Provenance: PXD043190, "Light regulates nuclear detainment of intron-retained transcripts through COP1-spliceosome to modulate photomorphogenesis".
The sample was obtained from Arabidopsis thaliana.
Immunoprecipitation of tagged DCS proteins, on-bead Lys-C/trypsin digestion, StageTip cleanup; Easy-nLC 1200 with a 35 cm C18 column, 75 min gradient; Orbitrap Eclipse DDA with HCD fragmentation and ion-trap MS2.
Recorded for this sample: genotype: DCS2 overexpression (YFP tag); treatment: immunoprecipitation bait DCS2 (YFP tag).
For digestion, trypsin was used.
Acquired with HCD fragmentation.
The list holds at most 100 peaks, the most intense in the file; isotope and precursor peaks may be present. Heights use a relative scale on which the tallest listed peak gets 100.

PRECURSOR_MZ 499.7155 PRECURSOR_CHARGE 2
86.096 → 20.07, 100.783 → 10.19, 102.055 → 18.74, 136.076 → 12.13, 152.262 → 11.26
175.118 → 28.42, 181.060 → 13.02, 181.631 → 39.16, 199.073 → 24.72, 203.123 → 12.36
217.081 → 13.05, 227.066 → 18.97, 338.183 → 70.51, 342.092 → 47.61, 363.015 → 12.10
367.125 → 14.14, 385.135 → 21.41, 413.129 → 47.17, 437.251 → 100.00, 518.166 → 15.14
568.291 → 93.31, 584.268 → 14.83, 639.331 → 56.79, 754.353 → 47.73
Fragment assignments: 175.12 (y1 +R) | 338.18 (y2 +Y) | 437.25 (y3 +V) | 568.29 (y4 +M) | 639.33 (y5 +A) | 754.35 (y6 +D) | 227.07 (b2-H2O) | 342.09 (b3-H2O) | 413.13 (b4-H2O) | 102.06 (a1) | 217.08 (a2) | 136.08 (immonium Y)
Top hit: EDDAMVYR, 0.99
Modified residues: none; Monoisotopic mass: 997.4175 Da; Error: -1.0 ppm; Explained intensity: 73%; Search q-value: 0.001